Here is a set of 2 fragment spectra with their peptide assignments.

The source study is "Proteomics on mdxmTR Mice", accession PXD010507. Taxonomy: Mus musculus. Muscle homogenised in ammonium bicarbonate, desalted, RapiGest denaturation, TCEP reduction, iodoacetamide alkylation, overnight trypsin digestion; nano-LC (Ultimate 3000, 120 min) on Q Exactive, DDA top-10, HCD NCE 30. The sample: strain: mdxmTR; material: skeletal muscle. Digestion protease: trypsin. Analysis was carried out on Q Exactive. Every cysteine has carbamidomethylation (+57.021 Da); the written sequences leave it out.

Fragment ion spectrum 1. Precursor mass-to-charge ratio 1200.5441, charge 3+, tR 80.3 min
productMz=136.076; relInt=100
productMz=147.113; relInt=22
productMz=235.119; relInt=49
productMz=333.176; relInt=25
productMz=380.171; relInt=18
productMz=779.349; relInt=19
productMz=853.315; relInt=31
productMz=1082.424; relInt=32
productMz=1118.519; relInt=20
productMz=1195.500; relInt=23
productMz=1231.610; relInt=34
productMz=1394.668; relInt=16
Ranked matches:
* HPYFYAPELLYYAEQYNEILTQCCAEADK	fairly high, 90%
PTMs: only the fixed ones
Precursor error: +1.2 ppm
Observed mass: 3598.610 Da
Peak labels: 136.076 imm. Y, 147.113 y1, 235.119 b2, 333.176 y3, 380.171 b3-H2O, 779.349 b6, 853.315 y7, 1082.424 y9, 1118.519 b9, 1195.500 y10, 1231.610 b10, 1394.668 b11

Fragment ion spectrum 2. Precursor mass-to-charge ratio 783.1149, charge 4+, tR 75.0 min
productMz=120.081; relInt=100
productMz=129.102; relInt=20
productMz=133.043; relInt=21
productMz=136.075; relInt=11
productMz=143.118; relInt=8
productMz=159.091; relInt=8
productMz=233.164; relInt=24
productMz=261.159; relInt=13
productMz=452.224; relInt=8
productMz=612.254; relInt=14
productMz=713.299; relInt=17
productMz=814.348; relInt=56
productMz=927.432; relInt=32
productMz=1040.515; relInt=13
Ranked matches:
* LFCSGTVSSATFLESCGVADLITTCYGGR	fairly high, 90%
PTMs: only the fixed ones
Precursor error: +1.7 ppm
Observed mass: 3128.430 Da
Peak labels: 120.081 imm. F, 133.043 imm. C(cam), 136.075 imm. Y, 233.164 a2, 261.159 b2, 452.224 y4, 612.254 y5, 713.299 y6, 814.348 y7, 927.432 y8, 1040.515 y9